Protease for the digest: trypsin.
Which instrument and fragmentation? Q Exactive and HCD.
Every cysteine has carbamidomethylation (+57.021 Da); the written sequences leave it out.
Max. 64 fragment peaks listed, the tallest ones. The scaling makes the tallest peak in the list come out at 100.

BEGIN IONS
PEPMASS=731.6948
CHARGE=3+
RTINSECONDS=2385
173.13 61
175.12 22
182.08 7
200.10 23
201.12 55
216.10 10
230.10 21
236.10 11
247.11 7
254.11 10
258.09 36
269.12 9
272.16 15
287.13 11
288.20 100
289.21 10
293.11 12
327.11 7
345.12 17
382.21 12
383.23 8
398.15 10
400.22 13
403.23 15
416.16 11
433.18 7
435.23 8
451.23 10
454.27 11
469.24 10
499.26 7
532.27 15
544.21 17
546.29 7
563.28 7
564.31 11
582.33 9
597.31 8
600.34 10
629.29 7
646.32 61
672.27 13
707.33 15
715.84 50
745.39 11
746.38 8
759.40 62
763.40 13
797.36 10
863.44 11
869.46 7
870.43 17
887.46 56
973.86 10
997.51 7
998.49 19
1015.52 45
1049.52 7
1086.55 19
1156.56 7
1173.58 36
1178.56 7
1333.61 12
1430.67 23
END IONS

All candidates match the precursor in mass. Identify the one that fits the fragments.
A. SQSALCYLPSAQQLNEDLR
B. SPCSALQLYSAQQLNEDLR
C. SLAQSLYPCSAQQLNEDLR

Pick C, SLAQSLYPCSAQQLNEDLR. Count of matched b and y ions: 12 for A, 12 for B and 20 for C.

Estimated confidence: confident, 99%
Assignments: 288.20 y2, 759.40 y6, 173.13 a2, 646.32 y5, 887.46 y7, 201.12 b2, 715.84 y12(2+), 1015.52 y8, 1173.58 y10, 258.09 int(PC), 1430.67 y12, 200.10 int(AQ), 175.12 y1, 230.10 int(PC-CO), 998.49 y8-NH3, 1086.55 y9, 870.43 y7-NH3, 345.12 int(PCS), 707.33 y12-NH3(2+), 532.27 y4, 403.23 y3, 272.16 b3, 400.22 b4, 672.27 int(PCSAQQ), 763.40 b7, 382.21 b4-H2O, 1333.61 y11, 416.16 int(PCSA), 745.39 b7-H2O, 287.13 int(AQS), 216.10 int(QS), 797.36 y13(2+), 600.34 b6, 469.24 b5-H2O, 582.33 b6-H2O, 269.12 int(AQS-H2O), 746.38 b7-NH3, 435.23 y7-H2O(2+), 1156.56 y10-NH3, 997.51 y8-H2O, 499.26 y8-H2O(2+), 629.29 y5-NH3, 327.11 int(PCS-H2O), 1178.56 b11